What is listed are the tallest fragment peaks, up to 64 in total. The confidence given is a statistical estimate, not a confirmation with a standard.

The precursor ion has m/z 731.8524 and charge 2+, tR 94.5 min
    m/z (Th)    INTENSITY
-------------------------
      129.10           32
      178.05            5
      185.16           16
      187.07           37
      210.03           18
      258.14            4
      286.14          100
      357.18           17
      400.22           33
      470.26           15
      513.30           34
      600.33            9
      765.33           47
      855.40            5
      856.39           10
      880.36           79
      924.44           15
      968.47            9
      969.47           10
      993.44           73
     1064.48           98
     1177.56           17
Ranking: {"GEVIALDSSTGEER": 0.90}
Modified residues: none
Calculated mass: 1461.6947 Da
Intensity explained: 69%
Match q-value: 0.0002
From protein: Outer membrane protein assembly factor BamB (bamB, Q88PJ4)
Residues: 116-129
Precursor neutral mass: 1461.690 Da
Stretches of unproven order: G1-E2, S8-R14
Annotated peaks:
187.07  b2
258.14  a3
286.14  b3
470.26  b5
765.33  y7
880.36  y8
993.44  y9
1064.48  y10
1177.56  y11

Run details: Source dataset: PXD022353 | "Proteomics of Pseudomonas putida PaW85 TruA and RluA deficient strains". Organism(s): Pseudomonas putida KT2440. Sample conditions: strain: PaW85 (KT2440 isogenic); material: whole cells; genotype: rluA deletion; medium: M9 glucose + casamino acids; time: mid-log phase. Proteolytic enzyme: trypsin. Measured on LTQ Orbitrap XL.